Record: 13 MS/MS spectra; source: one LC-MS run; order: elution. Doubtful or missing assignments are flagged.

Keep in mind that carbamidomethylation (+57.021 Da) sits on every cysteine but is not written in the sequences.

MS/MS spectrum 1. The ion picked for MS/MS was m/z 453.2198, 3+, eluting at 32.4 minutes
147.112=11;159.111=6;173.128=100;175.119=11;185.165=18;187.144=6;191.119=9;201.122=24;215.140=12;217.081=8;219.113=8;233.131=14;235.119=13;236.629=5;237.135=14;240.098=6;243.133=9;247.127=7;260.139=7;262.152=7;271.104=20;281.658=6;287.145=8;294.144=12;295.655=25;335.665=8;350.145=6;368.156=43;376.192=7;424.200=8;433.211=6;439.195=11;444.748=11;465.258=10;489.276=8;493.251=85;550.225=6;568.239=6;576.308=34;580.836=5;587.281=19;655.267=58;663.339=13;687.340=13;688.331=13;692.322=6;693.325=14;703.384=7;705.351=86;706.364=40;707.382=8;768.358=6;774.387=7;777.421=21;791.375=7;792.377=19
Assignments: y2 = 271.104; y3 = 368.156; y4 = 439.195; y5 = 568.239; y6 = 655.267; y7 = 768.358; y8^2 = 433.211; b2 = 237.135; b5 = 493.251; b5^2 = 247.127; b6^2 = 295.655; b7 = 703.384; y3-H2O = 350.145; y5-H2O = 550.225; y8-H2O^2 = 424.200; b6-NH3^2 = 287.145; a5 = 465.258
Suggested sequence: VHQGAPLSEAPHD
Match probability: 99%
PTMs: none; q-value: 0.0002; Neutral mass: 1356.638 Da; Cleavage: one end was not made by the enzyme

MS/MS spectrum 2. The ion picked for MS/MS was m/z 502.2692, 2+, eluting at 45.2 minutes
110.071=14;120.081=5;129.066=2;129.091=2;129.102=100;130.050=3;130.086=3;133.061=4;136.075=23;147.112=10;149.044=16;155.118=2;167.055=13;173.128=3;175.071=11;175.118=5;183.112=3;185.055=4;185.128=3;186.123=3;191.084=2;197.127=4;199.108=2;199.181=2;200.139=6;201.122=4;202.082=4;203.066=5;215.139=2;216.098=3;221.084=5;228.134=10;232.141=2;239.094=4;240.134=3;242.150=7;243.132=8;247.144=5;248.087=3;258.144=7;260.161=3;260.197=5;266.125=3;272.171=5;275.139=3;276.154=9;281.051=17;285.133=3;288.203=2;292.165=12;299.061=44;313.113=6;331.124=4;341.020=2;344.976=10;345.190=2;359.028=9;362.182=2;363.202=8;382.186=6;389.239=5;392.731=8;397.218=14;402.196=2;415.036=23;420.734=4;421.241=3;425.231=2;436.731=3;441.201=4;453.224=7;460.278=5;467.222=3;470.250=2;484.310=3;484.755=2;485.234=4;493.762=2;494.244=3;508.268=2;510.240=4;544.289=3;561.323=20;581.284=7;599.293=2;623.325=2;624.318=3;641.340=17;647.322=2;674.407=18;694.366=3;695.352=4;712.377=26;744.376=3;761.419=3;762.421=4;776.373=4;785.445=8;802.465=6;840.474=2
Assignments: y2 = 260.161; y3 = 397.218; y4 = 544.289; y5 = 641.340; y6 = 712.377; y7 = 840.474; y7^2 = 420.734; b2 = 292.165; b3 = 363.202; b6 = 744.376; b7^2 = 436.731; y2-H2O = 242.150; y2-NH3 = 243.132; y5-NH3 = 624.318; y6-NH3 = 695.352; b2-NH3 = 275.139; b3-H2O = 345.190; precursor-NH3^2 = 493.762; int PFH = 382.186; int APFH = 453.224; H immonium = 110.071; F immonium = 120.081; Y immonium = 136.075
Suggested sequence: YKAPFHQL
Match probability: 99%
PTMs: none; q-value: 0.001; Neutral mass: 1002.524 Da; Cleavage: one end was not made by the enzyme

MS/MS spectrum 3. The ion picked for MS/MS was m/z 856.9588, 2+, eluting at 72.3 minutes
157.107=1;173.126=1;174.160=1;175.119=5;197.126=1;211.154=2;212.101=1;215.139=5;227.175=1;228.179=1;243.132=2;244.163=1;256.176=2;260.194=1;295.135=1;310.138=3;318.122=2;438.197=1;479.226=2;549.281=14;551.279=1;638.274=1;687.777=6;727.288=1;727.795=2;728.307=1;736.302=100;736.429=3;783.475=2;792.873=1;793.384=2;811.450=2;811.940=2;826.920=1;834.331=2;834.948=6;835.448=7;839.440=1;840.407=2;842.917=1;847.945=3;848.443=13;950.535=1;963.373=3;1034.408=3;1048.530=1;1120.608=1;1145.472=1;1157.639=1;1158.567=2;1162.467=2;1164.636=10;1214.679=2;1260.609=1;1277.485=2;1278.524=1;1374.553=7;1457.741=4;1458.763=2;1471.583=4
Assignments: y1 = 175.119; y4 = 549.281; y13 = 1457.741; b2 = 256.176; b9 = 950.535; b11 = 1164.636; y1-H2O = 157.107; y2-NH3 = 318.122; a2 = 228.179; precursor-H2O^2 = 847.945; precursor-NH3^2 = 848.443
Suggested sequence: RVPTPNVSVVDLTCR
Match probability: 80%
Neutral mass: 1711.903 Da

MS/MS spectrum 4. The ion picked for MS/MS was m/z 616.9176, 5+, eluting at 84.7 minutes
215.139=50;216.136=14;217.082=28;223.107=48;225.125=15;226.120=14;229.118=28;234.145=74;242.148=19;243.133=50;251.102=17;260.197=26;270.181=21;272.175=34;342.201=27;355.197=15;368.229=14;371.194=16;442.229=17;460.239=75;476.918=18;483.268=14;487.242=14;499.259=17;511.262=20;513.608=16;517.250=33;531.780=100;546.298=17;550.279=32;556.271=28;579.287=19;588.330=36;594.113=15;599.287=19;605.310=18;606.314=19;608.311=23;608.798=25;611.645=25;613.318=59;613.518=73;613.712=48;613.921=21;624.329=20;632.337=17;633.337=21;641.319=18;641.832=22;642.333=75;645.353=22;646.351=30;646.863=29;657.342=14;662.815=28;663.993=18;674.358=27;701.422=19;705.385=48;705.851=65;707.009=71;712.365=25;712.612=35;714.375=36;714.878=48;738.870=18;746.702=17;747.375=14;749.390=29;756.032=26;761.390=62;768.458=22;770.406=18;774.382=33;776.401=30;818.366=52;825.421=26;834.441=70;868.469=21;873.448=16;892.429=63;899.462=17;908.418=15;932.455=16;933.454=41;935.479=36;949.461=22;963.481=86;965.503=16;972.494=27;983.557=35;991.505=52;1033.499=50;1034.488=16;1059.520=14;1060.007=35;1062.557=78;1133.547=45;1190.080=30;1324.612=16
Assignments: y2 = 234.145; y4 = 460.239; y5 = 588.330; y6 = 701.422; y7^3 = 272.175; y12^2 = 714.375; y16^2 = 935.479; b9^2 = 556.271; b11^2 = 641.319; b12^2 = 705.851; b17^3 = 663.993; b18^2 = 1060.007; b18^3 = 707.009; b19^2 = 1133.547; b19^3 = 756.032; b20^2 = 1190.080; b24^3 = 949.461; y2-H2O = 216.136; y4-H2O = 442.229; y12-H2O^2 = 705.385; precursor-NH3^5 = 613.318; int KPE = 355.197; int LQE = 371.194; precursor-NH3^5 iso1 = 613.518; precursor-NH3^5 iso2 = 613.712; y12^2 iso1 = 714.878
Suggested sequence: DRKPLQEEDVAEIQ(deam)HAEEFLIKPESK at M+1
Match probability: 75%
Alternative assignments: DRKPLQEEDVAEIQHAEEFLIKPESK at M+2 (confidence 15%)
The 1 Da shift has two readings: isotope or deamidation.
Neutral mass: 3079.552 Da (M+1 peak)

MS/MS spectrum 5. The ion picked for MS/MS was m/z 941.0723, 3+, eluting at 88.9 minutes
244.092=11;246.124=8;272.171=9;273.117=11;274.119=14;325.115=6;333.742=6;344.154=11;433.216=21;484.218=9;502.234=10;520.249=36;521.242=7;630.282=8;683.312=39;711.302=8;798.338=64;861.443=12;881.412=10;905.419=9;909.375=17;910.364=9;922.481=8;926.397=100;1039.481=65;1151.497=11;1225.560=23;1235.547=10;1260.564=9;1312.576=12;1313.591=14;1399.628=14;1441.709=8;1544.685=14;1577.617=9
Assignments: y5 = 433.216; y6 = 520.249; y7 = 683.312; y8 = 798.338; y9 = 926.397; y10 = 1039.481; y11 = 1225.560; y12 = 1312.576; y13 = 1399.628; b3 = 273.117; b4 = 344.154; b6 = 502.234; b7 = 630.282; y9-NH3 = 909.375; y21-NH3^2 = 1151.497; b6-H2O = 484.218; int QD = 244.092; int SW-CO = 246.124; int SW = 274.119
Suggested sequence: GSQASAQQDQEFGSSSWLQDYSGGGSR at M+1
Match probability: 98%
PTMs: none; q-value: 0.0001; Neutral mass: 2820.195 Da (M+1 peak)

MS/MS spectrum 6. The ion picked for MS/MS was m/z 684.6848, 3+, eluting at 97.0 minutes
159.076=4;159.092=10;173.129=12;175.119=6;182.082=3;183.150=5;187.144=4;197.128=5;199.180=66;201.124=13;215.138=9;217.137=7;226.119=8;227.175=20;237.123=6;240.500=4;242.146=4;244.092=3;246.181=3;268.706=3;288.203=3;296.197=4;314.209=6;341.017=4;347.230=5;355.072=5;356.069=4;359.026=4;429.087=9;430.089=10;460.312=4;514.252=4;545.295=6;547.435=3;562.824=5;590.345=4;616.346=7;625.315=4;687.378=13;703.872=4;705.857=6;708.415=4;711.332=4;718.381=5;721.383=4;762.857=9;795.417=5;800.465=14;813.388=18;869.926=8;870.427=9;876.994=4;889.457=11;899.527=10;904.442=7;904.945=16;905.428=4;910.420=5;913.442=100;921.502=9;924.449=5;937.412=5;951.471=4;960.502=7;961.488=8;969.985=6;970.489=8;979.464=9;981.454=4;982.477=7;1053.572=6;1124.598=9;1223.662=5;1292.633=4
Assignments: y2 = 246.181; y3 = 347.230; y4 = 460.312; y8 = 889.457; y9 = 960.502; y14^2 = 762.857; y15^2 = 813.388; y16^2 = 869.926; y17^2 = 913.442; y18^2 = 969.985; b2 = 227.175; b3 = 314.209; b9 = 979.464; y17-H2O^2 = 904.442; y17-NH3^2 = 904.945; y18-NH3^2 = 961.488; b3-H2O = 296.197; a2 = 199.180; a9 = 951.471; int IS-CO = 173.129; int LT-CO = 187.144; int LT-H2O = 197.128; int IS = 201.124; int LT = 215.138; int EN = 244.092; y16^2 iso1 = 870.427; y18^2 iso1 = 970.489
Suggested sequence: LISLTDENALAGNEELTVK plus a sodium ion in place of a proton (+21.982 Da), site not determined
Match probability: 90%
Taxon: Cricetulus griseus; Neutral mass: 2051.033 Da

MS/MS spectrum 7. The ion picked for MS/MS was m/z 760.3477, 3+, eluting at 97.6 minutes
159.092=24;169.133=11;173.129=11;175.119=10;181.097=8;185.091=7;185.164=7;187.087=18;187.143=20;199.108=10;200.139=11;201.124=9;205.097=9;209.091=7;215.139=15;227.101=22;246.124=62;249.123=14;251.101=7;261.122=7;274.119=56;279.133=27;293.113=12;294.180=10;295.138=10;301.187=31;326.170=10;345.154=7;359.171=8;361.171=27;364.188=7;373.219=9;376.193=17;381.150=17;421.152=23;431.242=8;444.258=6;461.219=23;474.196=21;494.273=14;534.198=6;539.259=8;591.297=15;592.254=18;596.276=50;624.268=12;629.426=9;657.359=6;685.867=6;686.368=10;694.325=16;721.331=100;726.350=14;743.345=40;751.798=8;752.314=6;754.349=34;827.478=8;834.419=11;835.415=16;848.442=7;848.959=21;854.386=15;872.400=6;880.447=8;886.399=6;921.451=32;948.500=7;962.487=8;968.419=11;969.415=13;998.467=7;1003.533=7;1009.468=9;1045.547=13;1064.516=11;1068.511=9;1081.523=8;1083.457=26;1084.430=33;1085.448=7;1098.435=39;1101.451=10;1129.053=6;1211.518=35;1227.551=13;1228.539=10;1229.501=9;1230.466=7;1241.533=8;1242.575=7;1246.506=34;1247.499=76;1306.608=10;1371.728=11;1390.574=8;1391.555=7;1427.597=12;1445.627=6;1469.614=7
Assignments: y3 = 301.187; y4 = 461.219; y6 = 721.331; y6^2 = 361.171; y7 = 834.419; y8 = 921.451; y9 = 1068.511; y10^2 = 591.297; b5 = 694.325; b9 = 1098.435; b10 = 1211.518; b12 = 1445.627; b12-H2O = 1427.597; precursor-H2O^3 = 754.349; int PYC = 421.152
Suggested sequence: KEYCISSDDLFSLPYCPGK
Match probability: 90%
PTMs: only the fixed ones; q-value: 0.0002; Neutral mass: 2278.021 Da; Cleavage: one end was not made by the enzyme

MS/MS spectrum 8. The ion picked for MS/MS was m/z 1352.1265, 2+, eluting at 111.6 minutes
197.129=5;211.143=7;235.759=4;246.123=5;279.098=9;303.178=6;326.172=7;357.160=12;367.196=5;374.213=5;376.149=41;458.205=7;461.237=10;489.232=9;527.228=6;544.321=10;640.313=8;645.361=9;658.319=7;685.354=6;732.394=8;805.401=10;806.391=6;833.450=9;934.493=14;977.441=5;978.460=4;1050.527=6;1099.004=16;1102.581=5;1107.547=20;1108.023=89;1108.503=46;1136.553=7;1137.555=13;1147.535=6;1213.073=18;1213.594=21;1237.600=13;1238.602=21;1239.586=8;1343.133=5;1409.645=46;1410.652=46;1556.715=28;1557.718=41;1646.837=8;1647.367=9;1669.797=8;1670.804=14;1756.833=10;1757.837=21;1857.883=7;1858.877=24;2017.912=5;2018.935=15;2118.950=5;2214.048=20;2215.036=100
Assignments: y2 = 303.178; y3 = 374.213; y5 = 544.321; y6 = 645.361; y7 = 732.394; y8 = 833.450; y9 = 934.493; y11 = 1136.553; y12 = 1237.600; y14 = 1409.645; y15 = 1556.715; y16 = 1669.797; y17 = 1756.833; y18 = 1857.883; y19 = 2017.912; y21 = 2214.048; b2 = 279.098; b3 = 376.149; b4 = 489.232; b6 = 685.354; y21-NH3^2 = 1099.004; a4 = 461.237; precursor-NH3^2 = 1343.133; int DPI = 326.172; int PVC = 357.160; int PVCT = 458.205; int PVCTSL = 658.319; y11 iso1 = 1137.555; y12 iso1 = 1238.602; y14 iso1 = 1410.652; y15 iso1 = 1557.718; y16 iso1 = 1670.804; y17 iso1 = 1757.837; y18 iso1 = 1858.877; y21 iso1 = 2215.036
Suggested sequence: YDPIPVCTSLFGDTSDTTSTGLAQR at M+1
Match probability: 99%
PTMs: only the fixed ones; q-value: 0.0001; Taxon: Cricetulus griseus; Neutral mass: 2702.238 Da (M+1 peak)

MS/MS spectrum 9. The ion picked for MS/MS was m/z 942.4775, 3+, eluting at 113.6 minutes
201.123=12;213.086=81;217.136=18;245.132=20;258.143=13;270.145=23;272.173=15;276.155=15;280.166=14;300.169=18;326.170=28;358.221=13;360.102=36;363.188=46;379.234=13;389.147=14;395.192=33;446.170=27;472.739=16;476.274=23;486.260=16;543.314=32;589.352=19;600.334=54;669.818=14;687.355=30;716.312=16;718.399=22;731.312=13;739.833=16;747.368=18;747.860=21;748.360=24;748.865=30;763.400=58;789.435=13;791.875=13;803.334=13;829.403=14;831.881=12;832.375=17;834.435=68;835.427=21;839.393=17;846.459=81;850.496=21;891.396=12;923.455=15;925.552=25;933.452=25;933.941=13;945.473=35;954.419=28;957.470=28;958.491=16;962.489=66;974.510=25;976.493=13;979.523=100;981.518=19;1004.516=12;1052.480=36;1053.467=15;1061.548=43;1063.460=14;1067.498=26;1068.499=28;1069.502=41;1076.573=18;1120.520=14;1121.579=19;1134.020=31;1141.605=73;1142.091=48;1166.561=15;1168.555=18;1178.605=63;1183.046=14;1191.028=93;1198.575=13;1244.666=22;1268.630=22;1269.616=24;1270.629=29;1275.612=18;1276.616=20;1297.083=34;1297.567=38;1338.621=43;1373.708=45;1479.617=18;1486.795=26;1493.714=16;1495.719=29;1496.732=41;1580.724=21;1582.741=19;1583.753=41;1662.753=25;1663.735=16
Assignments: y2 = 276.155; y3 = 363.188; y4 = 476.274; y5 = 589.352; y6 = 718.399; y7 = 789.435; y8 = 846.459; y9 = 974.510; y10 = 1121.579; y11 = 1178.605; y12 = 1338.621; y12^2 = 669.818; y17^2 = 923.455; y19^2 = 1052.480; b2 = 245.132; b3 = 358.221; b7 = 850.496; b8 = 979.523; b9 = 1076.573; b11 = 1244.666; b12 = 1373.708; b12^2 = 687.355; b13 = 1486.795; y2-H2O = 258.143; y9-NH3 = 957.470; y21-H2O^2 = 1168.555; b21-NH3^2 = 1166.561; a2 = 217.136; int EPPA = 395.192
Suggested sequence: LMILIHEEPPAELCGFQGAELLSEK at M+1
Match probability: 99%
PTMs: only the fixed ones; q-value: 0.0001; Neutral mass: 2824.411 Da (M+1 peak)

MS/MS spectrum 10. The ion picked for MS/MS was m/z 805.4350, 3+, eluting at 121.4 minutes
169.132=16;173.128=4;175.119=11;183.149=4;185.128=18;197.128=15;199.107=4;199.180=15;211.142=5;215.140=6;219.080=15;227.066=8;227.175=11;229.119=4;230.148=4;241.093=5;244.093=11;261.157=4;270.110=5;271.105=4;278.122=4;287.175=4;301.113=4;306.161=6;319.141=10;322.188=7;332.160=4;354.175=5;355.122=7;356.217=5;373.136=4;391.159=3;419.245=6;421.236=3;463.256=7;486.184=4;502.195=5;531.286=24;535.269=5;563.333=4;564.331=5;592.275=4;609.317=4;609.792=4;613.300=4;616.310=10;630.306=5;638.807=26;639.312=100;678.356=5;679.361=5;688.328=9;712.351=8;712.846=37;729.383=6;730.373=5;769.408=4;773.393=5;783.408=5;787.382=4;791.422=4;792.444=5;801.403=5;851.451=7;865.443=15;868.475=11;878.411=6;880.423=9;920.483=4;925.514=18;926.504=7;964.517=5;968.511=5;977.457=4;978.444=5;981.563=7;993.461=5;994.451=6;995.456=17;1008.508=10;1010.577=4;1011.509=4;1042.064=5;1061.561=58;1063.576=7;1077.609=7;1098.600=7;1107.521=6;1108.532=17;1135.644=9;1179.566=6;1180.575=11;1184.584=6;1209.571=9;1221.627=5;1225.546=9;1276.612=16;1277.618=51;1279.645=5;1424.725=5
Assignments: y2 = 261.157; y7 = 865.443; y8 = 964.517; y9 = 1061.561; y9^2 = 531.286; b2 = 227.175; b3 = 356.217; b7 = 769.408; b8 = 868.475; b9 = 981.563; b8-NH3 = 851.451; a2 = 199.180
Suggested sequence: LIEIGENVLNGSIPVSQFEINK at M+1
Match probability: 80%
Alternative assignments: LIEIGENVLN(deam)GSIPVSQFEINK (confidence 5%)
The 1 Da shift has two readings: isotope or deamidation.
Neutral mass: 2413.283 Da (M+1 peak)

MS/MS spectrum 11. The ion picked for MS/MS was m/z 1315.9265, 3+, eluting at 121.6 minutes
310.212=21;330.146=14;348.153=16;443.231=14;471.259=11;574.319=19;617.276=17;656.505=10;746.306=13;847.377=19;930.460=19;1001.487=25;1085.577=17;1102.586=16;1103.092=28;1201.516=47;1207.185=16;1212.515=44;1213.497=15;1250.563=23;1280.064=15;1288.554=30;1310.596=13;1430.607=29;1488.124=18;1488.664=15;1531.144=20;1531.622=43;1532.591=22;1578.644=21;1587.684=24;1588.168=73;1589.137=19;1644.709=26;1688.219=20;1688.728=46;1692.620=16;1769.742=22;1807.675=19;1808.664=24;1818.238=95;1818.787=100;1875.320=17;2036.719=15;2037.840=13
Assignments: y4 = 617.276; y5 = 746.306; y6 = 847.377; y9 = 1201.516; y10 = 1288.554; y13 = 1692.620; y14 = 1807.675; y25^2 = 1531.144; y26^2 = 1587.684; b3 = 310.212; b10 = 1085.577; y26-H2O^2 = 1578.644; int PYS-H2O = 330.146; int PYS = 348.153; int PLPY = 471.259; int PYSIL = 574.319; y14 iso1 = 1808.664
Suggested sequence: VPLPYSILSDSSEVCLFTKDDCESPEQTECFYK at M+2
Match probability: 90%
PTMs: only the fixed ones; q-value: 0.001; Taxon: Cricetulus griseus; Neutral mass: 3944.758 Da (M+2 peak)

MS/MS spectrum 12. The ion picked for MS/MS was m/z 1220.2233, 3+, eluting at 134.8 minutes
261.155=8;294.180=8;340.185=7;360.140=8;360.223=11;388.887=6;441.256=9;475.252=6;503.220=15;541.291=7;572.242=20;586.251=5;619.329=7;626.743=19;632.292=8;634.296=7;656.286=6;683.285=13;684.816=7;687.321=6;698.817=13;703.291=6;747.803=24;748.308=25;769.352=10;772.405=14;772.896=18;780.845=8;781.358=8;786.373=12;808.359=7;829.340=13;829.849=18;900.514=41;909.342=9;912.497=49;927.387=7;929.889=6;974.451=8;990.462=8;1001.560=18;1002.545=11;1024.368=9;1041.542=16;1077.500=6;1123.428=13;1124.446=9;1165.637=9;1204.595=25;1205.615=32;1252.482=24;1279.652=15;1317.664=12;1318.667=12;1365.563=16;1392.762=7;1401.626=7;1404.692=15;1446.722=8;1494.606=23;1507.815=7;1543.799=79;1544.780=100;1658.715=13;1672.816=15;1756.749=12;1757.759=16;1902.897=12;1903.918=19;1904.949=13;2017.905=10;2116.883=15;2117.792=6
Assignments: y2 = 294.180; y7 = 912.497; y8 = 1041.542; y9 = 1204.595; y10 = 1317.664; y11 = 1446.722; y12 = 1543.799; y13 = 1672.816; y15 = 1902.897; b5 = 503.220; b9 = 909.342; b10 = 1024.368; b11 = 1123.428; b12 = 1252.482; b12^2 = 626.743; b13 = 1365.563; b13^2 = 683.285; b14 = 1494.606; b14^2 = 747.803; b15^2 = 829.340; b16 = 1756.749; b6-H3PO4 = 572.242; b13-H3PO4^2 = 634.296; b14-H3PO4^2 = 698.817; b19-H3PO4 = 2017.905; int PEI = 340.185; int TEE = 360.140; int PEIYE = 632.292; b14^2 iso1 = 748.308; b15^2 iso1 = 829.849; y10 iso1 = 1318.667; b16 iso1 = 1757.759
Suggested sequence: SRGSDS(ph)PAADVEIEYVTEEPEIYEPNFIFFK
Match probability: 90%
PTMs: phosphorylation on S6; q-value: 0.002; Neutral mass: 3657.648 Da

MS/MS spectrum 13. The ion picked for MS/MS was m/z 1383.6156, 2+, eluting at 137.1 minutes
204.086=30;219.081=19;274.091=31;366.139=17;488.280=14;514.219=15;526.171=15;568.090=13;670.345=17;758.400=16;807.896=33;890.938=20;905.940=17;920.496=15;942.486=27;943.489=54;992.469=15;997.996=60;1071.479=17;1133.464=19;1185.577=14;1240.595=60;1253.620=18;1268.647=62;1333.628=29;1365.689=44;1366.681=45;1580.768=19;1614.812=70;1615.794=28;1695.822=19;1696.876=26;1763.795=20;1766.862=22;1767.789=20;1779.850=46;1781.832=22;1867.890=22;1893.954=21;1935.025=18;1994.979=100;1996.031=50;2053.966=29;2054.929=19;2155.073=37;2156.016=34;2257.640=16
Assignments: b7 = 758.400; b12 = 1365.689; b14 = 1580.768; b15 = 1695.822; b16 = 1766.862; b17 = 1867.890; b19 = 2053.966; y2-H2O = 219.081; b12 iso1 = 1366.681
Suggested sequence: ISLAEMLEDLHISQDATGEEGASMMS at M+1
Match probability: 85%
PTMs: none; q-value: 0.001; Neutral mass: 2765.217 Da (M+1 peak)

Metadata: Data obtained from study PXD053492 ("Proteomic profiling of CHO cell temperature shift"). Material from Cricetulus griseus was analysed. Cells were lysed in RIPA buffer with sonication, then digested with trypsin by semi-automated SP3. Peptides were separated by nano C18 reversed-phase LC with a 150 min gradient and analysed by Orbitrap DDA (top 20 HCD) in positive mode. The sample: strain: CHO-K1 (monoclonal antibody producing); material: cells; medium: SFM-II; treatment: 37 °C (no shift). Proteolysis was carried out with trypsin. Run on Orbitrap Eclipse, fragmented with HCD.